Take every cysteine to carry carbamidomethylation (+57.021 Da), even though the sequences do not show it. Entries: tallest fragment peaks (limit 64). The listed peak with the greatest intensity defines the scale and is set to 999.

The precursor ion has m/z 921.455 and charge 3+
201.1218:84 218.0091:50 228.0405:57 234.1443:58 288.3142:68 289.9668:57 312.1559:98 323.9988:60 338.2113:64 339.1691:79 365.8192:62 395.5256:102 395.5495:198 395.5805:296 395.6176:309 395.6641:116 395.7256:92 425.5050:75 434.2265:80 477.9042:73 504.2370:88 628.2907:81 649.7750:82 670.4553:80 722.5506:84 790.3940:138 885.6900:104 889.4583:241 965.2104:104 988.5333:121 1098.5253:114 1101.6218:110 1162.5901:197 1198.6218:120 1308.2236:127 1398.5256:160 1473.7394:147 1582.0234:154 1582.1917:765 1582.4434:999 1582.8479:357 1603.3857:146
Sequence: STVGVAEESGSVAEQETLVVEQVAESK
ID confidence: 0.60
Fragment ions:
201.1218 84 none
218.0091 50 none
228.0405 57 none
234.1443 58 y2
288.3142 68 none
289.9668 57 none
312.1559 98 none
323.9988 60 none
338.2113 64 none
339.1691 79 none
365.8192 62 none
395.5256 102 none
395.5495 198 none
395.5805 296 none
395.6176 309 none
395.6641 116 none
395.7256 92 none
425.5050 75 none
434.2265 80 y4
477.9042 73 none
504.2370 88 none
628.2907 81 none
649.7750 82 none
670.4553 80 none
722.5506 84 none
790.3940 138 y7
885.6900 104 none
889.4583 241 y8
965.2104 104 none
988.5333 121 y9
1098.5253 114 none
1101.6218 110 y10
1162.5901 197 none
1198.6218 120 none
1308.2236 127 none
1398.5256 160 none
1473.7394 147 none
1582.0234 154 none
1582.1917 765 none
1582.4434 999 none
1582.8479 357 none
1603.3857 146 none

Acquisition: The specimen is from Schistosoma mansoni. Experimental condition: material: esophageal fragment of adult worm; time: adult, 45 days after mouse infection. The proteins underwent trypsin digestion. Measured on Q Exactive HF.